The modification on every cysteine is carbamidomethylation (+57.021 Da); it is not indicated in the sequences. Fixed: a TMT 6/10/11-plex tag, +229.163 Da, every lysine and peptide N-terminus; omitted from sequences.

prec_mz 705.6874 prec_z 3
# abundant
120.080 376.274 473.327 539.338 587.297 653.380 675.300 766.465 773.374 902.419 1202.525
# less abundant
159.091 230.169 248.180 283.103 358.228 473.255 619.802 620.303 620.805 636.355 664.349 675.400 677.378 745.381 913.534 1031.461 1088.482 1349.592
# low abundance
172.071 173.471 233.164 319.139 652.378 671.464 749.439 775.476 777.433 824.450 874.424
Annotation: y(1) 376.274 | y(2) 539.338 | y(3) 653.380 | y(4) 766.465 | y(5) 913.534 | b(1) 358.228 | b(2) 473.255 | b(3) 587.297 | b(4) 773.374 | b(5) 902.419 | b(6) 1031.461 | b(7) 1088.482 | b(8) 1202.525 | b(9) 1349.592 | y(3)-NH3 636.355 | y(4)-NH3 749.439 | a(4) 745.381 | a(5) 874.424 | internal GN 172.071 | internal GNF 319.139 | immonium F 120.080 | immonium W 159.091 | tag ion 230.169
Hits:
  QN[Deamidated]NWEEGNFINYK - 95%
Precursor error: -3.4 ppm; Intensity explained: 79%; Backbone bonds with an ion: 12 of 12; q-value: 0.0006; Protein: Aconitate hydratase, mitochondrial (CTHT_0048840, G0SB45); Precursor neutral mass: 2114.040 Da

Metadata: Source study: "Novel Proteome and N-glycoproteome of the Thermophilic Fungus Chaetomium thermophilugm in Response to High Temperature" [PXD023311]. Organism(s): Thermochaetoides thermophila. The protein sample was treated with trypsin for digestion. MS instrument: Q Exactive Plus | fragmentation: HCD.